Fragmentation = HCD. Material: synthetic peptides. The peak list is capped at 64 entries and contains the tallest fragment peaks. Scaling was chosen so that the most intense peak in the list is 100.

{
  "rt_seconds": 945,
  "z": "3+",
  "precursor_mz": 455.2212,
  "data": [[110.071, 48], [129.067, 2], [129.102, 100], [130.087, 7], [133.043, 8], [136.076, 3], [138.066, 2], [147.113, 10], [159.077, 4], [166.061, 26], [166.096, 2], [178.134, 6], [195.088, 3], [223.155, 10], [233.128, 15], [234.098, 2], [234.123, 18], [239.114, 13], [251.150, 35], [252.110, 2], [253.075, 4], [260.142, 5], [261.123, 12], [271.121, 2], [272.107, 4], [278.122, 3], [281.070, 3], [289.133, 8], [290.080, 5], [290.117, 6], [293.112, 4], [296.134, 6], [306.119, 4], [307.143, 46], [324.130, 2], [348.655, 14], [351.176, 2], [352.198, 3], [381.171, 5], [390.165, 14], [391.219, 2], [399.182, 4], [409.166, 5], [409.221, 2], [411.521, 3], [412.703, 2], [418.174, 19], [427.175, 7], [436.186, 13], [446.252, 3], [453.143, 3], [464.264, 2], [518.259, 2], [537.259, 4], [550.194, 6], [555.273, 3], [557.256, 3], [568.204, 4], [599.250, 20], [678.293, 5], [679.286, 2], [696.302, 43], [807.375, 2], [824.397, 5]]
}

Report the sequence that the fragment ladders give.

Neutral precursor mass: 1362.642 Da, from m/z 455.2212 at charge 3+.

y series from the C-terminal end, starting value H2O + H+ (19.018):
y1 147.113: +128.095 = K
y2 307.143: +160.030 = C(+57.02)
y3 436.186: +129.043 = E
y4 599.250: +163.064 = Y
y5 696.302: +97.052 = P
y6 824.397: +128.095 = K
MH+ exceeds the last y ion by 539.25, corresponding to an unread stretch

The b-ion series, read from the N-terminus, with a start of 1.007 (one proton):
b2 251.150: +250.143 = a gap that may be H + L/I (this step gives no order)
b3 352.198: +101.048 = T
b4 409.221: +57.023 = G

b 409.221 plus y 824.397 differs from the neutral mass plus two protons by 131.04 = M

Reading, N- to C-terminus: (250.143 Da)TGMKPYEC[Carbamidomethyl]K (unresolved stretches are given as masses).

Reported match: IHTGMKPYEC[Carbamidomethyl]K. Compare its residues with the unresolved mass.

IH weighs 250.143, for the gap of 250.143.
Its calculated mass is 1362.642 Da, and the precursor gives 1362.642.

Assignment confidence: high
Annotation: y1-H2O (129.102), immonium H (110.071), y2 (307.143), y5 (696.302), b2 (251.150), y4 (599.250), y3-H2O (418.174), internal PY-CO (233.128), y5++ (348.655), internal PYE (390.165), y3 (436.186), internal HT (239.114), internal PY (261.123), y1 (147.113), a2 (223.155), immonium C(cam) (133.043), y2-H2O (289.133), y1-NH3 (130.087), internal HTGM (427.175), y2-NH3 (290.117), internal PYEC[Carbamidomethyl] (550.194), internal HTG (296.134), internal MK (260.142), internal EC[Carbamidomethyl] (290.080), y6 (824.397), y5-H2O (678.293), internal TG (159.077), internal YE (293.112), immonium Y (136.076), internal YEC[Carbamidomethyl] (453.143), internal HTG-H2O (278.122), y9++ (557.256), b3 (352.198), y6++ (412.703), b4 (409.221), y6-NH3 (807.375), internal KPYE (518.259)